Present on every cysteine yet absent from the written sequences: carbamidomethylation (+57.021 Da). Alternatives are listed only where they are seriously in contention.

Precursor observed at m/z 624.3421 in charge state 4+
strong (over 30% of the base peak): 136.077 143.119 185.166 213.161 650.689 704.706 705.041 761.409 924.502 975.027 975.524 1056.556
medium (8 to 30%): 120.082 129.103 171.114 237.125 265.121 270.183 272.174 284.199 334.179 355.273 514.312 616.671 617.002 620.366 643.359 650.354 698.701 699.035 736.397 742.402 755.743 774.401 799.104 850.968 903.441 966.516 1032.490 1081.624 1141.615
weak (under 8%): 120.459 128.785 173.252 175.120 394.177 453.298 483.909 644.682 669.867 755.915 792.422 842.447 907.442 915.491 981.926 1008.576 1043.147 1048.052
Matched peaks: 705.041 y17^3 13C, 185.166 a2, 761.409 y19^3, 1056.556 y17^2, 143.119 LG-28 internal, 975.524 y16^2 13C, 704.706 y17^3, 136.077 imm(Y), 924.502 y15^2, 975.027 y16^2, 213.161 b2, 270.183 b3, 120.082 imm(F), 850.968 y14^2, 171.114 LG internal, 903.441 y7, 774.401 y6, 699.035 b18^3, 272.174 y2, 1032.490 y8, 643.359 y5, 265.121 YT internal, 650.354 y16^3, 742.402 y18^3, 514.312 y4, 617.002 y15^3 13C, 966.516 y16-17^2, 736.397 y12^2, 237.125 YT-28 internal, 799.104 y20^3, 334.179 GIY internal, 284.199 LGI internal, 1141.615 y19^2, 616.671 y15^3, 175.120 y1, 842.447 y14-17^2, 1048.052 b18^2, 915.491 y15-18^2
Rank 1: VLGIYTFTKRVALEEMENKPR (near certain)
Modifications: none
Chemical formula: C112H184N30O32S
Calculated mass: 2493.3414 Da
Cleavages seen: 16 of 20
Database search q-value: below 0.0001

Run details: Peptides were produced with trypsin as the protease. The measurements used Orbitrap Exploris 480 as the mass spectrometer and HCD for fragmentation.